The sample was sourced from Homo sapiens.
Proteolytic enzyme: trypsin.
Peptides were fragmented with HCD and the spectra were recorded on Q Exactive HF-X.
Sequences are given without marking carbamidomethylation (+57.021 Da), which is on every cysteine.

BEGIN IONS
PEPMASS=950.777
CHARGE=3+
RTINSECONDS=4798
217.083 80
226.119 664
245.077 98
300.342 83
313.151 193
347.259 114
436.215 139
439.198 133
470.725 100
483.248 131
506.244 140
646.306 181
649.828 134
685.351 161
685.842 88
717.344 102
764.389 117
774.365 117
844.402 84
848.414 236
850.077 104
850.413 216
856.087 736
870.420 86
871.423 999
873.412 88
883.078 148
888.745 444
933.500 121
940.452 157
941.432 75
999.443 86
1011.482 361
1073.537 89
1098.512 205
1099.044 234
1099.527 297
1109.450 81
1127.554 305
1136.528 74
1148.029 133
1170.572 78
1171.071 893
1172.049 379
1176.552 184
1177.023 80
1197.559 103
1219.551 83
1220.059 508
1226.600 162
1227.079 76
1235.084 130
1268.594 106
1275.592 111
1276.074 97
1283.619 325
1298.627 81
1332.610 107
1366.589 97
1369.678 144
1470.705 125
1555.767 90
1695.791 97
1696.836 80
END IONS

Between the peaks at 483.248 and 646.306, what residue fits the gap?
The gap amounts to 163.058; the matching residue is tyrosine (Y) at residue mass 163.063.

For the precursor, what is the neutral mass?
Take the m/z, subtract 1.00728, multiply what remains by 3, and you get 2849.309 Da.

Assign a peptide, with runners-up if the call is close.
SVPQSGPTVR[+6.0201]PQEDAWAS[+79.9663]PGAYGMGGR[+6.0201]
Probability: 99%

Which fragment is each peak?
y9 at 871.423, y23-H3PO4++ at 1171.071, internal-PQ at 226.119, y23++ at 1220.059, y25+++ at 888.745, y11-H3PO4 at 1011.482, y25-H3PO4++ at 1283.619, y22-H3PO4++ at 1127.554, y21-H3PO4++ at 1099.044, internal-PQS at 313.151, y22++ at 1176.552, y6 at 646.306, b13++ at 685.351, y10-H3PO4 at 940.452, y11-H3PO4++ at 506.244, y9++ at 436.215, y21++ at 1148.029, y5 at 483.248, y24-H3PO4++ at 1235.084, y8 at 774.365, y24-NH3++ at 1275.592, y25++ at 1332.610, y13-H3PO4 at 1268.594, y12-H3PO4 at 1197.559, y7 at 717.344, y10-H3PO4++ at 470.725, internal-ED at 245.077, y13 at 1366.589, b15 at 1555.767, y18++ at 999.443, y11 at 1109.450, internal-ED-CO at 217.083